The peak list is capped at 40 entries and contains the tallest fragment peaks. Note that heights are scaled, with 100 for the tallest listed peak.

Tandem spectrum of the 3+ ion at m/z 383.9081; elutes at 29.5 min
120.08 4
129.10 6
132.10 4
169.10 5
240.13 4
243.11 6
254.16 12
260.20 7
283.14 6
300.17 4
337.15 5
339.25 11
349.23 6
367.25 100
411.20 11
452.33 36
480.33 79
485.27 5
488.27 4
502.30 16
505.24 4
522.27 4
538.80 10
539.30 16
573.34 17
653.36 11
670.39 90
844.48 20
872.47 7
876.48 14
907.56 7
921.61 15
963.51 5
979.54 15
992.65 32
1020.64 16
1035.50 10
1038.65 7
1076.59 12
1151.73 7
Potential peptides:
  RPILPANQKL | 0.99
Modified residues: none; Calculated mass: 1148.7030 Da; Precursor error: -0.4 ppm; Protein match: Microprocessor complex subunit DGCR8 (DGCR8, Q8WYQ5); Protein positions: 480-489; Taxon: Homo sapiens; Neutral mass: 1148.702 Da; Order taken from the database: R1-P2, N7-Q8
Identified fragments:
132.10	y1
169.10	internal PA
243.11	internal NQ
254.16	b2
260.20	y2
283.14	internal PAN
339.25	a3
349.23	b3-H2O
367.25	b3
411.20	internal PANQ
452.33	a4
480.33	b4
485.27	y4-NH3
502.30	y4
539.30	internal PANQK
573.34	y5
653.36	y6-NH3
670.39	y6

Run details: This one is from Homo sapiens. Recorded for this sample: strain: C1R.B*07:02; material: B-lymphoblastoid cells; genotype: transfected with HLA-B*07:02; treatment: uninfected; extract: HLA class I peptides immunopurified with W6/32 antibody; fraction: pool 5. Protease: none. What were the spectra measured on? Q Exactive.